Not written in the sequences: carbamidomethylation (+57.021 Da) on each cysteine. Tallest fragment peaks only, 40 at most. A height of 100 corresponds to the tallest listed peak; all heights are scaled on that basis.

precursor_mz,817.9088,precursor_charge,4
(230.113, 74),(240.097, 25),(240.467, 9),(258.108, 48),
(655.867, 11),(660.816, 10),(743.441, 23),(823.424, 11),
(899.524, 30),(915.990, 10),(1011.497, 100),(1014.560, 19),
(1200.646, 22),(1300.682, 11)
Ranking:
* QEPSTYNYSQLEKDGKTVWDGVANNLALK - 0.60
* something else - 0.40
Measured neutral mass: 3267.606 Da
Fragment annotation: y7 743.441, y9 +GV 899.524, y10 +D 1014.560, y11 +W 1200.646, b2 +QE 258.108, b2-H2O 240.097, a2 230.113

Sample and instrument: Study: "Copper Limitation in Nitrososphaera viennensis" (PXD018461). The sample is from Nitrososphaera viennensis EN76. Conditions of this sample: strain: EN76; material: cells; treatment: copper limitation (TETA chelator); time: 13 days; extract: TRIzol protein extract. The protease used was trypsin. MS/MS acquired on Q Exactive Plus. These are deconvoluted peaks, so an ion of higher charge, the precursor included, can appear at its 1+ m/z.